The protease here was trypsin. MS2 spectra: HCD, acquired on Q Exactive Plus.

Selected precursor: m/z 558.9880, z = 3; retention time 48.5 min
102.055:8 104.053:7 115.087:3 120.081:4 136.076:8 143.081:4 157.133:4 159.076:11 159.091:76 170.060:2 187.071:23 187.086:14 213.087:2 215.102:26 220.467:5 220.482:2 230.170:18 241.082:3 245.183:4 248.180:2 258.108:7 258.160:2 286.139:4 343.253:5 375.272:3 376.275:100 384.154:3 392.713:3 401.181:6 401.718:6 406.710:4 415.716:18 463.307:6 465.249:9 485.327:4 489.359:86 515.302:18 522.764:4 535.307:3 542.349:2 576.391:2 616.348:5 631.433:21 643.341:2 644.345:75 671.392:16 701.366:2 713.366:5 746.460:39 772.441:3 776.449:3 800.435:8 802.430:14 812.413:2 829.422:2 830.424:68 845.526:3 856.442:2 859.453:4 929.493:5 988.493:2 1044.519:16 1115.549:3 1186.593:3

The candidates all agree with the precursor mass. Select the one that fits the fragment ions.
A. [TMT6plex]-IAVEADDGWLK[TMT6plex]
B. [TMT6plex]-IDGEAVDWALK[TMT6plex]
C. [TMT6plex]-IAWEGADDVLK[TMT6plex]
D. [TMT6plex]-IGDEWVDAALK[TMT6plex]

Result: D, [TMT6plex]-IGDEWVDAALK[TMT6plex]. The number of matched b and y ions is 5 for A, 9 for B, 5 for C and 14 for D.

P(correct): 0.99
Peak identities: 102.055 is E immonium, 115.087 is internal-AA-CO, 143.081 is internal-AA, 159.076 is internal-DA-CO, 159.091 is W immonium, 187.071 is internal-DA, 215.102 is internal-VD, 230.170 is intact tag, 245.183 is y_2++, 258.108 is internal-DAA, 286.139 is internal-VDA, 343.253 is b_1, 376.275 is y_1, 401.181 is internal-WVD, 489.359 is y_2, 515.302 is b_3, 616.348 is a_4, 631.433 is y_4, 644.345 is b_4, 746.460 is y_5, 802.430 is a_5, 812.413 is b_5-H2O, 830.424 is b_5, 845.526 is y_6, 929.493 is b_6, 1044.519 is b_7, 1115.549 is b_8, 1186.593 is b_9